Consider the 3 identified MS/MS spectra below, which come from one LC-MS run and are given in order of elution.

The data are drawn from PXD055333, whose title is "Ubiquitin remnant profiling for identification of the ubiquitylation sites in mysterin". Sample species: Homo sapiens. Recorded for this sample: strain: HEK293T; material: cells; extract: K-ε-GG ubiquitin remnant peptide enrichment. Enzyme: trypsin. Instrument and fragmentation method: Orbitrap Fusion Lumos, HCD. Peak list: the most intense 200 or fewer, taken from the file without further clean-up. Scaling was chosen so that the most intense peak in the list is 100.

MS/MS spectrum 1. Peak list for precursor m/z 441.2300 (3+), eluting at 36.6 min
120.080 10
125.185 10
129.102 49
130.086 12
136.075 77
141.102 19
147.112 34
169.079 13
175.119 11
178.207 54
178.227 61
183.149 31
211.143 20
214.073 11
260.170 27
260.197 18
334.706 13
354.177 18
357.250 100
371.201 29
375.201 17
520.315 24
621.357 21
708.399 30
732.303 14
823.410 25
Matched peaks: {"147.112": "y1", "260.197": "y2", "357.250": "y3", "520.315": "y4", "621.357": "y5", "708.399": "y6", "823.410": "y7", "371.201": "b2", "129.102": "y1-18", "130.086": "y1-17", "354.177": "b2-17", "183.149": "internal-PI-28", "211.143": "internal-PI", "136.075": "immonium Y"}
Matches:
  K(+114.04)QQDSTYPIK (confidence 99%)

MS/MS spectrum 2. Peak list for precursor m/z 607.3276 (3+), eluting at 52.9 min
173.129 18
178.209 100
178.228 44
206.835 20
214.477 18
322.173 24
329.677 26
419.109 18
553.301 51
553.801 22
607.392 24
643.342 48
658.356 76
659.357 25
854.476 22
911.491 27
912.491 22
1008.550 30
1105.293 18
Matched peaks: {"658.356": "y6", "329.677": "y6^2+", "854.476": "y8", "911.491": "y9", "1008.550": "y10", "553.301": "y11^2+", "173.129": "a2", "553.801": "y11^2+ 13C", "659.357": "y6 13C", "912.491": "y9 13C"}
Matches:
  SLGK(+114.04)GSAPPGPVPEGSIR (confidence 90%)

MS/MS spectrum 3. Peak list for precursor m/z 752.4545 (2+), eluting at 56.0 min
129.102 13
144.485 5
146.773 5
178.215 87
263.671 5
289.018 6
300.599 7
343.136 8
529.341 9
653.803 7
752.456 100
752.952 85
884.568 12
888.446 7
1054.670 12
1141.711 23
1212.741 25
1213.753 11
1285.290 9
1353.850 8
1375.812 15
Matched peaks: {"529.341": "y5", "884.568": "y7", "1054.670": "y9", "1141.711": "y10", "1212.741": "y11", "1375.812": "y12", "752.456": "p^2+", "752.952": "p^2+ 13C", "1213.753": "y11 13C"}
Matches:
  KYASGLLK(+114.04)AGLIR (confidence 99%)